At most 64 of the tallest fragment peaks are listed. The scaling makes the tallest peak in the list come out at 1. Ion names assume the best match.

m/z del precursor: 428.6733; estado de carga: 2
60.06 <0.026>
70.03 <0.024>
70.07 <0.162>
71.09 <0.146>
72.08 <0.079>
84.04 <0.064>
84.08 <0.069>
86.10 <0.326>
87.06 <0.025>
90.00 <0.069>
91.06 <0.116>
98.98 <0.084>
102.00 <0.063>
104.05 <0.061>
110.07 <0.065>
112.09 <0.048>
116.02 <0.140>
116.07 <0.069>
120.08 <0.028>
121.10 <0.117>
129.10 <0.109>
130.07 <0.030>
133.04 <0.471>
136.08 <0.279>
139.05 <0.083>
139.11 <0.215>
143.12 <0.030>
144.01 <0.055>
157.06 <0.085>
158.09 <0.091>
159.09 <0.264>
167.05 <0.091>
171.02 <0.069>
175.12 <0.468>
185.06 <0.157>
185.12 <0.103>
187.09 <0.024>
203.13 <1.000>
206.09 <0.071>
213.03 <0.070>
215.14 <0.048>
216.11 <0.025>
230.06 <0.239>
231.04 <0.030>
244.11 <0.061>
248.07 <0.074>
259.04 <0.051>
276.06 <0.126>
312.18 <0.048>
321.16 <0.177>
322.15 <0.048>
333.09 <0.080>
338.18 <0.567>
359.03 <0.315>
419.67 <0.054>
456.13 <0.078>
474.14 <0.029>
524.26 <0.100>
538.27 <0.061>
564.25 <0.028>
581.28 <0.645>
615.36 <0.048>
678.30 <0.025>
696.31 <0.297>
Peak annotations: y1 (175.12), y2 (338.18), y3 (524.26), y4 (581.28), y5 (696.31), b2 (276.06), b3 (333.09), y1-NH3 (158.09), y2-NH3 (321.16), y4-NH3 (564.25), y5-H2O (678.30), a1 (133.04), a2 (248.07), precursor-H2O²⁺ (419.67), GW-CO internal (216.11), GW internal (244.11), R-NH3 immonium (112.09), Y immonium (136.08), W immonium (159.09)
Putative peptide: C(+57.02)DGWYR
Assignment confidence: 99%
Modifications: carbamidomethylation on C1
Molecular formula: C37H49N11O11S
Calculated mass: 855.3334 Da
Bonds covered: 5 of 5
Neutral mass: 855.332 Da
Stretches of unproven order: none

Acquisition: In terms of species, the sample is from Homo sapiens. Sample details: material: cells; extract: EGFR immunoprecipitate; method: AP-MS, Q Exactive. Proteins were digested with trypsin. Fragment ions were generated by HCD.